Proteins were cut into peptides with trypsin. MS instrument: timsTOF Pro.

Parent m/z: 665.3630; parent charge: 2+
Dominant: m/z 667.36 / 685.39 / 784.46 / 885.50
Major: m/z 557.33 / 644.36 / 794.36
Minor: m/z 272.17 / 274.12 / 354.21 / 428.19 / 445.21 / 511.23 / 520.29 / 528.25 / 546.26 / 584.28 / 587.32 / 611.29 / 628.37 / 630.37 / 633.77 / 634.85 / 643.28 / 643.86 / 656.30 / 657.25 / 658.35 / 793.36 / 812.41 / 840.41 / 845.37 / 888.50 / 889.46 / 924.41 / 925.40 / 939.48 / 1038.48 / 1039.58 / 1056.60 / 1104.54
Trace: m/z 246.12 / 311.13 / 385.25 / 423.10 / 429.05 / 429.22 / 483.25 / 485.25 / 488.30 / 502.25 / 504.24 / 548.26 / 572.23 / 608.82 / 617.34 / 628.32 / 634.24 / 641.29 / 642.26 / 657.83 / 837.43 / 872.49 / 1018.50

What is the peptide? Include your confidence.
LC(cam)K(carb)TVGATALPR [probable, 90%]

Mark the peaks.
y(7) (685.39); y(9) (885.50); y(8) (784.46); y(5) (557.33); y(10) (1056.60); b(2) (274.12); y(10)-NH3 (1039.58); y(2) (272.17); y(6) (628.37); b(4)-H2O (528.25); b(3)-NH3 (428.19); b(3) (445.21); b(4) (546.26); y(10)-NH3(2+) (520.29); y(11)(2+) (608.82); a(2) (246.12); y(3) (385.25)

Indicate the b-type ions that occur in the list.
b2, b3 and b4.

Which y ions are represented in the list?
y2, y3, y5, y6, y7, y8, y9, y10 and y11.